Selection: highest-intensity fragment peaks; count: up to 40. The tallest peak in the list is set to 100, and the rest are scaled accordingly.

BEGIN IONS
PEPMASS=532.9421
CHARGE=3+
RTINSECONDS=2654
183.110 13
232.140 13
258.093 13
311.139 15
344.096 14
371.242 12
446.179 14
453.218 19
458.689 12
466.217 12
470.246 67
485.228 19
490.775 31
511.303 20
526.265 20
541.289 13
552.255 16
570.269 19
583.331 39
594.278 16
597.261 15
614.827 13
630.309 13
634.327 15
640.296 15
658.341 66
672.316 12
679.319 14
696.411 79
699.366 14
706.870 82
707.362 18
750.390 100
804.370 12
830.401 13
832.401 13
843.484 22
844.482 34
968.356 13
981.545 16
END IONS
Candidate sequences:
1. PSPSFTHFLLTHGR (99%)
PTMs: none
Molecular formula: C74H109N21O19
Monoisotopic mass: 1595.8209 Da
Error: -10.3 ppm
Intensity explained: 60%
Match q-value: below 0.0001
Protein: Prostaglandin G/H synthase 1 (PTGS1, P23219)
Taxon: Homo sapiens
Ion assignments:
mz,ion
232.14,y(2)+
453.22,y(4)-NH3+
470.25,y(4)+
490.78,y(8)++
511.30,internal HFLL
541.29,y(9)++
570.27,internal PSFTH
583.33,y(5)+
614.83,b(11)++
658.34,y(11)++
696.41,y(6)+
706.87,y(12)++
750.39,y(13)++
843.48,y(7)+

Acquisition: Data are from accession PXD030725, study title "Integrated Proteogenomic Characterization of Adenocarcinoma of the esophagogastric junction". Species: Homo sapiens. Recorded for this sample: material: esophagogastric junction tissue. Proteolysis was carried out with trypsin. The mass spectrometer used for acquisition was autoflex.